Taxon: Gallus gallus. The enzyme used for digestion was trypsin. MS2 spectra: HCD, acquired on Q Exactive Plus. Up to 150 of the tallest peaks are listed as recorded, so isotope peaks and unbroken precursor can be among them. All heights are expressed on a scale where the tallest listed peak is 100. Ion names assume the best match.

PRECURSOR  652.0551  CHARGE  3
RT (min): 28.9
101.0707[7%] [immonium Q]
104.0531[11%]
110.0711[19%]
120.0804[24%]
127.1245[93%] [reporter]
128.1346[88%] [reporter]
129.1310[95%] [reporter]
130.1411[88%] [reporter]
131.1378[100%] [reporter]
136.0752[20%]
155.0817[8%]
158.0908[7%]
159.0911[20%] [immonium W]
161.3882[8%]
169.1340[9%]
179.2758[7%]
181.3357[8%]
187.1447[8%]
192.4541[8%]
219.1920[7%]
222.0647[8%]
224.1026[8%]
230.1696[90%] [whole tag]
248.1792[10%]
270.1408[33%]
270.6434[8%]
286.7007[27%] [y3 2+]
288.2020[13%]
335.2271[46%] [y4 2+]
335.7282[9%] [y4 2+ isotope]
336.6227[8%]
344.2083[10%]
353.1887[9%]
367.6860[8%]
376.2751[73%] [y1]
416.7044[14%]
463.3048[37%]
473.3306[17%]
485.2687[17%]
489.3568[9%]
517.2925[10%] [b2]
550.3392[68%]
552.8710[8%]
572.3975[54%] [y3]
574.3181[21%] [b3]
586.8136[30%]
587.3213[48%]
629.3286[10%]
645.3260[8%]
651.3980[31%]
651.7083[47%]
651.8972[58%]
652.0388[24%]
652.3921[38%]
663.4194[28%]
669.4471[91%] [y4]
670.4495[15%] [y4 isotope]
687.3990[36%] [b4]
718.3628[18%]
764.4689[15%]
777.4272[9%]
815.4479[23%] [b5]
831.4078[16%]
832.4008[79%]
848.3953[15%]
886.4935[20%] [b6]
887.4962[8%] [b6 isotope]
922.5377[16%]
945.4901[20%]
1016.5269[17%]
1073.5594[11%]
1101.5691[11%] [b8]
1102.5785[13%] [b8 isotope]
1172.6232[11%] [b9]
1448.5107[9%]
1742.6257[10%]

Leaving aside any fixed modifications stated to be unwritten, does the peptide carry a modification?
Yes: a TMT 6/10/11-plex tag on the N-terminus and a TMT 6/10/11-plex tag on K14.

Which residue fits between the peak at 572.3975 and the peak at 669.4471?
Subtraction gives 97.0496, which matches the residue mass of proline (P) (97.0528).

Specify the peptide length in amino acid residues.
Residues: 14.

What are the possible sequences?
[TMT6plex]-TWGLQATNALPPVK[TMT6plex]
Certainty: almost certain

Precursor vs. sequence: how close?
By calculation the m/z is 652.0557, which means an error of -0.9 ppm.